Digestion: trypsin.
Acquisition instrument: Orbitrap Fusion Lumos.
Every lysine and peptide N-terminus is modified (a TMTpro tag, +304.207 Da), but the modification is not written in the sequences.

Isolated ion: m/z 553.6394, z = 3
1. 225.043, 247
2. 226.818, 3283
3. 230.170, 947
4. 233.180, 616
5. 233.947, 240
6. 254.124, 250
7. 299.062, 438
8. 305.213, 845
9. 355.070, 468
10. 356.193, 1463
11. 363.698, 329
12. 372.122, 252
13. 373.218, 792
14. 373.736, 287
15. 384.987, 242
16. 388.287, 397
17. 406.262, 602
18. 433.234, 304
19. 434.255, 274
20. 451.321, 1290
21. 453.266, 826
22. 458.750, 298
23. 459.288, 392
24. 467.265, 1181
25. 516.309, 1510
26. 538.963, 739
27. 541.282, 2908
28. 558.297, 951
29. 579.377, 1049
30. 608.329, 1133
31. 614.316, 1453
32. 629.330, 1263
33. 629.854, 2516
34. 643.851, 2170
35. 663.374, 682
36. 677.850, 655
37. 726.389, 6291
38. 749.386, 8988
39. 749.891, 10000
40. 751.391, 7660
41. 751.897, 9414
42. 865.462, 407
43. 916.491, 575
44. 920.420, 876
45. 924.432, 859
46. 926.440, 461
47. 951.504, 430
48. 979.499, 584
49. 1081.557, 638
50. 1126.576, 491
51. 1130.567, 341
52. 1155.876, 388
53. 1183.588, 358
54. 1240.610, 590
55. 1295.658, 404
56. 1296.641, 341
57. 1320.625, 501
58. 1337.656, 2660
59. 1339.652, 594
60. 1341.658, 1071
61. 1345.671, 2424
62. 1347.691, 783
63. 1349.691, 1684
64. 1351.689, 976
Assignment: PGGFNRPAGGAPTR
Certainty: 99%
Modified residues: only the fixed ones | Calculated mass: 1657.8973 Da | Matched intensity: 24% | Bond coverage: 8 of 13 | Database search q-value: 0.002 | Protein match: Translation initiation factor IF-2 (infB, Q6MMS6) | Protein positions: 275-288 | Protein's organism: Bdellovibrio bacteriovorus | Precursor neutral mass: 1657.896 Da | Order taken from the database: P1-G2, N5-R6, P12-R14
Assignments: cleaved tag (305.21), y3-NH3 (356.19), y8++ (363.70), y3 (373.22), y9-NH3++ (433.23), b6-NH3++ (458.75), b2 (459.29), b6++ (467.27), b3 (516.31), y6 (558.30), b10++ (608.33), y7 (629.33), b11++ (643.85), b4 (663.37), y8 (726.39), y9-NH3 (865.46), b6-NH3 (916.49), y10-NH3 (979.50), y11-NH3 (1126.58), y12-NH3 (1183.59), y13-NH3 (1240.61)